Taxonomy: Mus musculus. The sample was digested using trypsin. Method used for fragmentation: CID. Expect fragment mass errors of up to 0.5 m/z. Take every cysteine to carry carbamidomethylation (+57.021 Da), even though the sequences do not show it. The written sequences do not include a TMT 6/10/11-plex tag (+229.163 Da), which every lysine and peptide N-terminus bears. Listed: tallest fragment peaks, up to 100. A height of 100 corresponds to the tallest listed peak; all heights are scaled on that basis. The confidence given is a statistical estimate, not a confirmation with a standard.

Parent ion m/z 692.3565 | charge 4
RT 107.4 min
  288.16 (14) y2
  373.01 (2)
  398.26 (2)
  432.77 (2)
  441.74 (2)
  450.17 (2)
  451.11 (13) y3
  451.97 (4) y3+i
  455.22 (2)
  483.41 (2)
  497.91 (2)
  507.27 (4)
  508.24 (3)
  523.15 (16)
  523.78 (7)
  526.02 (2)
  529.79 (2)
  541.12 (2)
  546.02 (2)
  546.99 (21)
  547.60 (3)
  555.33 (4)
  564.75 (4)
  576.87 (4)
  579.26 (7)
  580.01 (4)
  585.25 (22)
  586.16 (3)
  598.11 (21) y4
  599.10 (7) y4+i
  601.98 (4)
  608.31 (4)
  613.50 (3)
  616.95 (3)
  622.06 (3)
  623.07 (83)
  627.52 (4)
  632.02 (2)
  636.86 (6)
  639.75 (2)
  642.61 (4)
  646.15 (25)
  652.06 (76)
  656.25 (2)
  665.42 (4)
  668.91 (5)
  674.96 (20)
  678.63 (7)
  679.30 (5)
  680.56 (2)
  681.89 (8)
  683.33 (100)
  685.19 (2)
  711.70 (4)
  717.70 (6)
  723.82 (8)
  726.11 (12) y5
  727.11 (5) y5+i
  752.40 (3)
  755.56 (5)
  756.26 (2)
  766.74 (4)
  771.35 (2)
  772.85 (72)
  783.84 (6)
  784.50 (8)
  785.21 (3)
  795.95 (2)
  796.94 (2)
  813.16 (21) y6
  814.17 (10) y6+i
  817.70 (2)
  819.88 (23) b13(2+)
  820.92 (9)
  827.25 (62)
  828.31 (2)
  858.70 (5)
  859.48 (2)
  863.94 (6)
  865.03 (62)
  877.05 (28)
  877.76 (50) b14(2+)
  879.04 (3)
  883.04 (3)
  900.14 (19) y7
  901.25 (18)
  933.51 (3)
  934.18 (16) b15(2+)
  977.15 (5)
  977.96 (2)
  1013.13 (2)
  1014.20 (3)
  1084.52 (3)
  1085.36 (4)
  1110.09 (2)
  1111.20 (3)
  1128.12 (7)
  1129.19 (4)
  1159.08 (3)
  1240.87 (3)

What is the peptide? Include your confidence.
AVTLHDQGTTQWADLSSQFYLR
Reliability: 0.99

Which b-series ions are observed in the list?
b13, b14 and b15.